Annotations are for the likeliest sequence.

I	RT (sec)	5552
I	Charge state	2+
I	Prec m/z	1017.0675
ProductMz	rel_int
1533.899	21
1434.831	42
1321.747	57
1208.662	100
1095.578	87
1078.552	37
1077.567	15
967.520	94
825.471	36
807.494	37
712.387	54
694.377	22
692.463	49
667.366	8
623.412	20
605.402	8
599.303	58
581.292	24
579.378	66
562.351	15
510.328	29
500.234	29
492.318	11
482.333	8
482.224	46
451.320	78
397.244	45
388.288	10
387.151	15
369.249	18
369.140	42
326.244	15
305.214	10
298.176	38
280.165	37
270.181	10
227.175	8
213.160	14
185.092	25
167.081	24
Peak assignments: 1208.662 is y7; 967.520 is y5; 1095.578 is y6; 451.320 is y1; 579.378 is y2; 599.303 is b6; 1321.747 is y8; 712.387 is b7; 692.463 is y3; 482.224 is b5-H2O; 397.244 is int PSIV; 1434.831 is y9; 369.140 is b4-H2O; 298.176 is int PSI; 280.165 is int PSI-H2O; 1078.552 is y6-NH3; 807.494 is y4; 825.471 is b8; 510.328 is int PSIVL; 500.234 is b5; 185.092 is int PS; 167.081 is int PS-H2O; 581.292 is b6-H2O; 694.377 is b7-H2O; 1533.899 is y10; 623.412 is int PSIVLL; 562.351 is y2-NH3; 1077.567 is y6-H2O; 326.244 is int IVL; 387.151 is b4; 213.160 is int IV; 305.214 is intact tag; 227.175 is int LL
Ranking:
1. SDPSIVLLLQC[+57.0215]DIQK[+304.2071] (confident)
Mods: carbamidomethylation on C11 and a TMTpro tag on K15
Theoretical neutral mass: 2032.1199 Da
Matched intensity: 95%
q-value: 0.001
Source protein: Visinin-like protein 1 (Vsnl1, P62762)
Protein's organism: Rattus norvegicus
Precursor neutral mass: 2032.120 Da
Stretches of unproven order: S1-S4

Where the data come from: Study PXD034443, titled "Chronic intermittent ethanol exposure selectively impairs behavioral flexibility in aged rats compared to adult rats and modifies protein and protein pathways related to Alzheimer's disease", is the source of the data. Sample: Rattus norvegicus. Conditions of this sample: material: hippocampus; time: young adult (8 weeks old at start); tmt mix: ethanol gavage and water gavage rats; fraction: 24. enzyme=trypsin. Mass spectrometer used: Q Exactive HF.